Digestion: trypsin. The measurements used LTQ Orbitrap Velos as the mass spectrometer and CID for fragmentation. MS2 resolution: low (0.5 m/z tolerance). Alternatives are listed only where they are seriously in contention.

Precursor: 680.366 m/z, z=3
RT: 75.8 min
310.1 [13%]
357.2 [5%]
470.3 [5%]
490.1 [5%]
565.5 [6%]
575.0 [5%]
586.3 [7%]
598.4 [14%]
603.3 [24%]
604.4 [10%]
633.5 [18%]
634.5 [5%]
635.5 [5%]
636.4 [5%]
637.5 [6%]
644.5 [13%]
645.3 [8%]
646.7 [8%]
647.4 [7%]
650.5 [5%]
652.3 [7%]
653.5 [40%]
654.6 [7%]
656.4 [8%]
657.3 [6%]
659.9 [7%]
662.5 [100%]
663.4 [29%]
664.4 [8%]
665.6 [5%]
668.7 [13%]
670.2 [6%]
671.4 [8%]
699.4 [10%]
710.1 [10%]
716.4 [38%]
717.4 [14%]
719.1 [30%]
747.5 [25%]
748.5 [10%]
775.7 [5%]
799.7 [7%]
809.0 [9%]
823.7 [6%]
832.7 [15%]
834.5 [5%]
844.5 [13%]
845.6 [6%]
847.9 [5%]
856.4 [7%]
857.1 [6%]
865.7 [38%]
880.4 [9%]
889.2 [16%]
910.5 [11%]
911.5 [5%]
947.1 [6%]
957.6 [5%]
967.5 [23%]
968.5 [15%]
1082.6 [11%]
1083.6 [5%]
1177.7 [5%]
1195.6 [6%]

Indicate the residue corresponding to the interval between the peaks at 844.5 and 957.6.
Between the peaks lies a gap of 113.1, matching leucine or isoleucine (L/I), for which the residue mass is 113.1.

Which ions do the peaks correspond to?
310.1 -> y2 +YK | 633.5 -> y5 +PLI | 747.5 -> y6 +N | 910.5 -> y7 +Y | 967.5 -> y8 +G | 1082.6 -> y9 +D | 1195.6 -> y10 +L | 598.4 -> y10^2+ | 662.5 -> y11^2+ +Q | 719.1 -> y12^2+ +I | 832.7 -> y14^2+ +NL | 889.2 -> y15^2+ +L | 490.1 -> b4 | 603.3 -> b5 +L | 716.4 -> b6 +I | 844.5 -> b7 +Q | 957.6 -> b8 +L | 565.5 -> b10^2+ +DG | 809.0 -> b14^2+ | 865.7 -> b15^2+ +I | 947.1 -> b16^2+ +Y | 1177.7 -> y10-18 | 653.5 -> y11-18^2+ | 710.1 -> y12-18^2+ | 586.3 -> b5-17 | 699.4 -> b6-17 | 470.3 -> b8-18^2+ | 604.4 -> b5 13C | 634.5 -> y5 13C | 717.4 -> b6 13C | 748.5 -> y6 13C | 845.6 -> b7 13C | 911.5 -> y7 13C | 968.5 -> y8 13C | 1083.6 -> y9 13C

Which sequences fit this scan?
1. DFLNLIQLDGYNPLIYK	0.99

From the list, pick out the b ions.
b4, b5, b6, b7, b8, b10, b14, b15 and b16.

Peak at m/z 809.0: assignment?
The signal at m/z 809.0 is annotated b14^2+: the first 14 residues (DFLNLIQLDGYNPL), charge 2+.